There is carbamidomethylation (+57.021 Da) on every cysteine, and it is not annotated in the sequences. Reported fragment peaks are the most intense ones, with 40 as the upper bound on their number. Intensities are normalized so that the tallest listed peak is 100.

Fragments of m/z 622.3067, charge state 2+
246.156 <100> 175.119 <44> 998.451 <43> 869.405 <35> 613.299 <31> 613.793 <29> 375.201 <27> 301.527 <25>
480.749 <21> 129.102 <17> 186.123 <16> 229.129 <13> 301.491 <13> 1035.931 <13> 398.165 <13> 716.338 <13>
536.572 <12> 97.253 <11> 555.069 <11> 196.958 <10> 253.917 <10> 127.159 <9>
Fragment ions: 175.119 = y1 | 246.156 = y2 | 375.201 = y3 | 480.749 = y8^2+ | 398.165 = b4 | 869.405 = b8 | 998.451 = b9 | 229.129 = y2-NH3 | 716.338 = y6-NH3 | 613.299 = parent-H2O^2+ | 613.793 = parent-NH3^2+
Proposed peptide: PGENLSRDEAR (prob. 0.99)
PTMs: none
Elemental formula: C49H82N18O20
Calculated monoisotopic mass: 1242.5953 Da
Error: +2.9 ppm
Backbone bonds with an ion: 5 of 10
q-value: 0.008
From protein: Aminopeptidase N (pepN, A0ABY6I5E3)

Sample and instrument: Sample from Streptomyces peucetius subsp. caesius. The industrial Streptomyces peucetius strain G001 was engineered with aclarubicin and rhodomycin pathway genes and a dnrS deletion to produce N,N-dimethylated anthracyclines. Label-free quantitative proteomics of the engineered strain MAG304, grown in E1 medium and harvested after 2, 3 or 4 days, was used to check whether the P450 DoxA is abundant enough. The proteins were cleaved with trypsin. Which instrument and fragmentation? Q Exactive HF and HCD.